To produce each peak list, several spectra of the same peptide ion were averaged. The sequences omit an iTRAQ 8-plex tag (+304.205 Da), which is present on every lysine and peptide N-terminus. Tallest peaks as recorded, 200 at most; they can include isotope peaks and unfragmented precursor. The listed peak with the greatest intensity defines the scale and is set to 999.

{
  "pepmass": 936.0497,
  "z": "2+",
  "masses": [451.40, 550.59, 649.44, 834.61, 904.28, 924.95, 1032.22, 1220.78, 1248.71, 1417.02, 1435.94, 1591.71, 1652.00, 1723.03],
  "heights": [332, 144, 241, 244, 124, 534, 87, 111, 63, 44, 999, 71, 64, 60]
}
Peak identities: y1 (451.40), y2 (550.59), y3 (649.44), y10 (1435.94)
Possible identities: {"MPN(deam)IYNALVVK": "80%", "MPNIYN(deam)ALVVK": "20%"}
From protein: ATP synthase subunit beta, chloroplastic (atpB, P19366)
Residues: 40-50
Protein's organism: Arabidopsis thaliana

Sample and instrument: The biological material was derived from Arabidopsis thaliana. Fragmentation mode: CID. Expect fragment mass errors of up to 0.5 m/z.